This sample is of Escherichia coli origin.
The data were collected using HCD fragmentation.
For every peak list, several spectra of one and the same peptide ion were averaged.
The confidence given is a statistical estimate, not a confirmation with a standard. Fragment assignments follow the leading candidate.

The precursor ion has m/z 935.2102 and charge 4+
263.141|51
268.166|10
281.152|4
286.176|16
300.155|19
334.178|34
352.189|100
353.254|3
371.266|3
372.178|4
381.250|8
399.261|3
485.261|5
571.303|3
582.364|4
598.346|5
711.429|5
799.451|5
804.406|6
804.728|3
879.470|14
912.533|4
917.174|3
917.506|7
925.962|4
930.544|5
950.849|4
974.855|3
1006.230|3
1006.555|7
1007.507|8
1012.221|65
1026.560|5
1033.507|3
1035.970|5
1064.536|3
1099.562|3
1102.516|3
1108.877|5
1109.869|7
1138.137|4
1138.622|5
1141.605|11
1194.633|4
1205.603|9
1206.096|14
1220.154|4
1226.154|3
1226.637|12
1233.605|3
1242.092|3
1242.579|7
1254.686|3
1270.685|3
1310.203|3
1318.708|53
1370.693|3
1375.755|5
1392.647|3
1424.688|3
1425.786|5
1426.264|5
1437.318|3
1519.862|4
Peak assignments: 799.451: y7; 912.533: y8; 1370.693: y12; 300.155: b3; 1242.092: b22^2; 1242.579: b22^2 M+1
Interpretation: VAEIPELHAVSEFIHFAC(+57.02)TSEDIN(+0.98)N(+0.98)LSHALMLK (tentative, 60%)